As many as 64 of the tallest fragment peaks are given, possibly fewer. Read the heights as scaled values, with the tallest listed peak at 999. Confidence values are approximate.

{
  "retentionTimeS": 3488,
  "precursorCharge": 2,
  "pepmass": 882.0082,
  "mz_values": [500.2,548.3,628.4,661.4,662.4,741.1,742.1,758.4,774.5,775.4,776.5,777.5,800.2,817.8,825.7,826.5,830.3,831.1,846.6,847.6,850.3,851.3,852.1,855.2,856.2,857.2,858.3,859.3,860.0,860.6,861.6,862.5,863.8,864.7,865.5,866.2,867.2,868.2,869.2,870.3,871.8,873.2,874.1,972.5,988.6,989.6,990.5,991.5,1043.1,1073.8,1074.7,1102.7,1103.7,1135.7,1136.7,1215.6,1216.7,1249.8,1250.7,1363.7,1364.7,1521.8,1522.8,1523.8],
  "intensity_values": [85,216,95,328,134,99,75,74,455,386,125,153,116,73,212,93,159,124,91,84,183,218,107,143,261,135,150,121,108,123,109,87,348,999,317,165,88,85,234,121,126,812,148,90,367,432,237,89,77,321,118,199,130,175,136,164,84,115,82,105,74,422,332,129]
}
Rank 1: LKGTNNFTIIINSTVK, 0.99
Calculated mass: 1761.9989 Da; Precursor mass error: +1.7 ppm; Intensity explained: 45%; Bonds covered: 9 of 15; Neutral mass: 1762.002 Da; Residues the ladder does not order: G3-T4, T8-I9, N12-K16
Annotation: y5 = 548.3, b6 = 628.4, y6 = 661.4, y6 iso1 = 662.4, b7-NH3 = 758.4, y7 = 774.5, y15^2+ = 825.7, parent-H2O^2+ = 873.2, b9-NH3 = 972.5, y9 = 988.6, b9 = 989.6, b9 iso1 = 990.5, b10 = 1102.7, b10 iso1 = 1103.7, y10 = 1135.7, y10 iso1 = 1136.7, b11 = 1215.6, b11 iso1 = 1216.7, y11 = 1249.8, y11 iso1 = 1250.7, y12 = 1363.7, y12 iso1 = 1364.7, y14 = 1521.8, y14 iso1 = 1522.8

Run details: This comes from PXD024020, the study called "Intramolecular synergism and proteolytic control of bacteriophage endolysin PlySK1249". The study covers Streptococcus agalactiae FSL S3-026 and Streptococcus dysgalactiae subsp. equisimilis SK1249. Digestion of the proteins employed trypsin. Fragment tolerance: 0.5 m/z.